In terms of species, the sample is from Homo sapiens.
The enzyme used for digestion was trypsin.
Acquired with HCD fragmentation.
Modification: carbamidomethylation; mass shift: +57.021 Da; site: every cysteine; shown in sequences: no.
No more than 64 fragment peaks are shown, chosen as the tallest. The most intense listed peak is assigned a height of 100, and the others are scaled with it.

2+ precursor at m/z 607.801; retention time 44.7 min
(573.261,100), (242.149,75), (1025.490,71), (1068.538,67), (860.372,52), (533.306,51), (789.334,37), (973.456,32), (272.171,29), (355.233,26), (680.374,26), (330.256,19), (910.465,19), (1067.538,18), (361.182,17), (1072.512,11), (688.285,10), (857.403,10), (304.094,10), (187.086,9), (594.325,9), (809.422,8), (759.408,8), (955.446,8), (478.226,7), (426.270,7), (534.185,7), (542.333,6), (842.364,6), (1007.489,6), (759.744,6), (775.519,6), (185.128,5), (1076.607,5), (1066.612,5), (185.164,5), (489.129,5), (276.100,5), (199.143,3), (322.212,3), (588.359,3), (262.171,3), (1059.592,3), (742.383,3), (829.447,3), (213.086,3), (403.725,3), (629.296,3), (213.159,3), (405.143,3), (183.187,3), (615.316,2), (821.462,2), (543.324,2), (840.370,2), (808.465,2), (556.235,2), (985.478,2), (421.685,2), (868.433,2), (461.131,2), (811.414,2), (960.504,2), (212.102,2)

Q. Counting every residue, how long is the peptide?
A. The peptide has 11 residues.

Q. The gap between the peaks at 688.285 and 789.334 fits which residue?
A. Difference 101.049, in line with threonine (T) (residue mass 101.048).

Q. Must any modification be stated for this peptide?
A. Yes, this peptide carries carbamylation on the N-terminus.

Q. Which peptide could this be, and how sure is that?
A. [+43.0058]-VVLATDPDADR (99%)

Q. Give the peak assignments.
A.
- internal LA, 185.128
- internal VL-CO, 185.164
- internal DP, 213.086
- internal VL, 213.159
- b2, 242.149
- b3, 355.233
- y3, 361.182
- y8-H2O^2+, 421.685
- b4, 426.270
- y9-H2O^2+, 478.226
- y5-NH3, 556.235
- y5, 573.261
- y6, 688.285
- y7, 789.334
- y8-H2O, 842.364
- y8, 860.372
- y9-H2O, 955.446
- y9, 973.456